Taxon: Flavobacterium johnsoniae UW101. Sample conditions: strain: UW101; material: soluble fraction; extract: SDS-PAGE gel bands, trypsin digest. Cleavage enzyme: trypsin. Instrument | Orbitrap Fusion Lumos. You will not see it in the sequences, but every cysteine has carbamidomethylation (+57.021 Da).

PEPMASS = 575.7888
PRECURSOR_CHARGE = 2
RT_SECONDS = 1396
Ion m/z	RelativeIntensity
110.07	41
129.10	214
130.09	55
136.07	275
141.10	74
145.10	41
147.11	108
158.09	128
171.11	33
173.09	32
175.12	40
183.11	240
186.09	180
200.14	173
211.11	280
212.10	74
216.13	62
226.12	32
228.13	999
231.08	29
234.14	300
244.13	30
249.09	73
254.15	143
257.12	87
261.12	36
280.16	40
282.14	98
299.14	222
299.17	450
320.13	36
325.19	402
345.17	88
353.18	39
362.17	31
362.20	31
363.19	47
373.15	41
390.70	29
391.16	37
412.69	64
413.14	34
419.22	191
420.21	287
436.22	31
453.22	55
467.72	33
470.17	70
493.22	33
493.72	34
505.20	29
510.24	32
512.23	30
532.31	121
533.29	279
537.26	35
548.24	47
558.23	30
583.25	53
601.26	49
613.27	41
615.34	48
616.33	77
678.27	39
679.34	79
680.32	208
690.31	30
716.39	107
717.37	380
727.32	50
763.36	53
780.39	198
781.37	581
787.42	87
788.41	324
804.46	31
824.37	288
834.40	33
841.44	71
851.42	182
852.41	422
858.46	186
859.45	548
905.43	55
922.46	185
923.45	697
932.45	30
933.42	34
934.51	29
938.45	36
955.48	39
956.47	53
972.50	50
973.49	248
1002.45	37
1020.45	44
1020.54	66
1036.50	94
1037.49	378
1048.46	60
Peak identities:
147.11	y1
234.14	y2
363.19	y3
420.21	y4
533.29	y5
680.32	y6
781.37	y7
852.41	y8
923.45	y9
1037.49	y10
228.13	b2
299.17	b3
129.10	y1-18
130.09	y1-17
216.13	y2-18
345.17	y3-18
616.33	y6-64
717.37	y7-64
763.36	y7-18
788.41	y8-64
834.40	y8-18
859.45	y9-64
905.43	y9-18
453.22	y9-18^2+
973.49	y10-64
510.24	y10-18^2+
211.11	b2-17
282.14	b3-17
353.18	b4-17
601.26	b6-17
200.14	a2
145.10	internal AT-28
158.09	internal NA-28
171.11	internal IG
173.09	internal AT
186.09	internal NA
226.12	internal AAT-18
231.08	internal TM[Oxidation]-18
244.13	internal AAT
249.09	internal TM[Oxidation]
257.12	internal NAA
261.12	internal M[Oxidation]I
320.13	internal ATM[Oxidation]
362.17	internal TM[Oxidation]I
391.16	internal AATM[Oxidation]
Putative peptide: INAATM[Oxidation]IGQ[Deamidated]SK (prob. 0.95)
Mods: oxidation on M6 and deamidation on Q9 | Elemental formula: C47H83N13O18S | Calculated monoisotopic mass: 1149.5700 Da | Mass error: -6.0 ppm | Share of listed intensity explained: 64% | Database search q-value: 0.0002 | Measured neutral mass: 1149.563 Da | Order taken from the database: none